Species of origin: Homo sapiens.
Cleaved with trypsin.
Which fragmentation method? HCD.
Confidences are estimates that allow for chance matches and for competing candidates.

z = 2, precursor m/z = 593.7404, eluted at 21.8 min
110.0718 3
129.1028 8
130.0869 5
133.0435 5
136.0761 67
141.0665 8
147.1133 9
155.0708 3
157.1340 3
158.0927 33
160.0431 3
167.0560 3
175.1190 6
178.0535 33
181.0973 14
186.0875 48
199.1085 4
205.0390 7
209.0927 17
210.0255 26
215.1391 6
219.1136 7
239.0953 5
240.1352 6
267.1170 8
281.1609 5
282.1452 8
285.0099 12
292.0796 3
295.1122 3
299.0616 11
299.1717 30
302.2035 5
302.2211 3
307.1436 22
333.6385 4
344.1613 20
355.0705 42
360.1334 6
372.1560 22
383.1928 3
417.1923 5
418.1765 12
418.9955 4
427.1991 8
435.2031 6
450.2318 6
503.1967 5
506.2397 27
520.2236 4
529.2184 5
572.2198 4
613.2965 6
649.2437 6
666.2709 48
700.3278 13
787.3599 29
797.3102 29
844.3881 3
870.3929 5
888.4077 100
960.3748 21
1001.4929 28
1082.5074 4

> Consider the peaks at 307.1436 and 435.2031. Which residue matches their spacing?
Observed difference: 128.0595. Matching residue: glutamine (Q). Residue mass: 128.0586.

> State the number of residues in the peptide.
The peptide has 9 residues.

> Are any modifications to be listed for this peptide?
Yes, record carbamidomethylation on C5 and carbamidomethylation on C8.

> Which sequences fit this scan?
EPYMC(cam)AQC(cam)K (confidence 99%)

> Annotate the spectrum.
129.1028 y1-H2O, 130.0869 y1-NH3, 133.0435 imm C(cam), 136.0761 imm Y, 147.1133 y1, 199.1085 a2, 209.0927 b2-H2O, 307.1436 y2, 333.6385 y5++, 360.1334 internal-C(cam)AQ, 372.1560 b3-H2O, 417.1923 y3-H2O, 418.1765 y3-NH3, 435.2031 y3, 503.1967 b4-H2O, 506.2397 y4, 529.2184 y8++, 649.2437 y5-NH3, 666.2709 y5, 797.3102 y6, 960.3748 y7
Further peaks fit a co-eluting peptide: NAITSSYSSTR (2+, m/z 593.79): 175.1190 y1, 186.0875 b2, 299.1717 b3, 450.2318 y4, 613.2965 y5, 700.3278 y6, 787.3599 y7, 888.4077 y8, 1001.4929 y9